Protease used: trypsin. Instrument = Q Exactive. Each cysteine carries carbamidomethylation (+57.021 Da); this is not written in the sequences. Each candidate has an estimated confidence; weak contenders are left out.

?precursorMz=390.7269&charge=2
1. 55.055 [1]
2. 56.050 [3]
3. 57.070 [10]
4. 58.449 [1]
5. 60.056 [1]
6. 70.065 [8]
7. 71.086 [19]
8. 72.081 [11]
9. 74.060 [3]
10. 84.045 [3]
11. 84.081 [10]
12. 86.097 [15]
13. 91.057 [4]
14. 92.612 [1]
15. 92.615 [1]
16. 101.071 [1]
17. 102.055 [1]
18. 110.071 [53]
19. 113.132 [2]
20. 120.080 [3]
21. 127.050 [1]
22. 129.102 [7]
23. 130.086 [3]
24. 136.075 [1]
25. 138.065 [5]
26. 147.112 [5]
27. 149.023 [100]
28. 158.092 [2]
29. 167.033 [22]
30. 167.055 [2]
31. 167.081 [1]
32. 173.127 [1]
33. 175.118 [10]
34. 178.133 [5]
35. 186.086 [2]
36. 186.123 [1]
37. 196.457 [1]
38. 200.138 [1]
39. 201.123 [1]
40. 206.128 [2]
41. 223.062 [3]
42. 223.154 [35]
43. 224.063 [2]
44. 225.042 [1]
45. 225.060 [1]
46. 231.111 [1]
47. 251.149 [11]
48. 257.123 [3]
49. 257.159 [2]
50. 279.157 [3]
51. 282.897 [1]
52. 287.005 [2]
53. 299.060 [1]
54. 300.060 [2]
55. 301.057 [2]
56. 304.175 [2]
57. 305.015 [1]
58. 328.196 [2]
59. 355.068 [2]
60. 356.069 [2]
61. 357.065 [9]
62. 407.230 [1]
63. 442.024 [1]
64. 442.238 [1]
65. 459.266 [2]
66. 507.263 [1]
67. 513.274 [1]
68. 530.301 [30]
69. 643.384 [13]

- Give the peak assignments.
  y1+ 175.118 | y4+ 459.266 | y5+ 530.301 | y6+ 643.384 | b2+ 251.149 | b5+ 507.263 | y1-NH3+ 158.092 | y2-NH3+ 257.159 | y3-NH3+ 328.196 | y4-NH3+ 442.238 | y5-NH3+ 513.274 | b3-H2O+ 304.175 | a2+ 223.154 | int(AN) 186.086 | int(ANA) 257.123 | immonium V 72.081 | immonium L/I 86.097 | immonium H 110.071

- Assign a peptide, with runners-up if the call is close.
  HIANAVR
Certainty: secure, 99%
Runners-up: none in contention

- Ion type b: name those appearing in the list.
  b2 and b5.